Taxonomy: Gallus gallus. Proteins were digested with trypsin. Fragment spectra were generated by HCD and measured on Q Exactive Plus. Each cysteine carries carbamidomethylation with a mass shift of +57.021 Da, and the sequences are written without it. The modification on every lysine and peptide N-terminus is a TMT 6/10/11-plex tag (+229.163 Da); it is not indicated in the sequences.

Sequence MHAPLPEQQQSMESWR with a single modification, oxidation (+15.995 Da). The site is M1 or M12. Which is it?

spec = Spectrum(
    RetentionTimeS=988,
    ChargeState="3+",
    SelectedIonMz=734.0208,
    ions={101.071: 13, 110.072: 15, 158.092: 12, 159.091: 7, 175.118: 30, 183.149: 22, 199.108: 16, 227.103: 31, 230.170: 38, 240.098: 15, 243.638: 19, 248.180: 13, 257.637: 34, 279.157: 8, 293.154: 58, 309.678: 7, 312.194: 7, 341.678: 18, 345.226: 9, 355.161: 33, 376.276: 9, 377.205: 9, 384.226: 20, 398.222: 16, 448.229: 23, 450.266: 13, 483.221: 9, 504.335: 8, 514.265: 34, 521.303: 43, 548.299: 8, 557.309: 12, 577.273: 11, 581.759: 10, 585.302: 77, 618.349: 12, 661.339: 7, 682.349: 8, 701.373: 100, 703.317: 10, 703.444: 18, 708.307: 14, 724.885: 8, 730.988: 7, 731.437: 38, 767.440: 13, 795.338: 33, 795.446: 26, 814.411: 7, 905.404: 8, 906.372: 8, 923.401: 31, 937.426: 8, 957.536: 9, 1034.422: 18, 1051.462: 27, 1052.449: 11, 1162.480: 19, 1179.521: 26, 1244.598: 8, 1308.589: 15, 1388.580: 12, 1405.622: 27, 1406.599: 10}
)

b(2)++ at 257.637, b(3)++ at 293.154 and b(3) at 585.302 can be matched with the modification on M1, but not with it on M12. Localized to M1: M(ox)HAPLPEQQQSMESWR.

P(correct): 0.99
What each peak is: 101.071 = imm. Q, 110.072 = imm. H, 158.092 = y(1)-NH3, 159.091 = imm. W, 175.118 = y(1), 199.108 = int PE-CO, 227.103 = int PE, 230.170 = intact tag, 257.637 = b(2)++, 293.154 = b(3)++, 341.678 = b(4)++, 355.161 = int PEQ, 377.205 = b(1), 398.222 = b(5)++, 448.229 = y(3), 450.266 = b(2)-CH4SO, 483.221 = int PEQQ, 514.265 = b(2), 521.303 = b(3)-CH4SO, 557.309 = a(3), 577.273 = y(4), 581.759 = y(9)-NH3++, 585.302 = b(3), 682.349 = b(4), 703.317 = y(11)++, 708.307 = y(5), 731.437 = b(5)-CH4SO, 767.440 = a(5), 795.338 = y(6), 795.446 = b(5), 905.404 = y(7)-H2O, 906.372 = y(7)-NH3, 923.401 = y(7), 957.536 = b(7)-CH4SO, 1034.422 = y(8)-NH3, 1051.462 = y(8), 1162.480 = y(9)-NH3, 1179.521 = y(9), 1388.580 = y(11)-NH3, 1405.622 = y(11)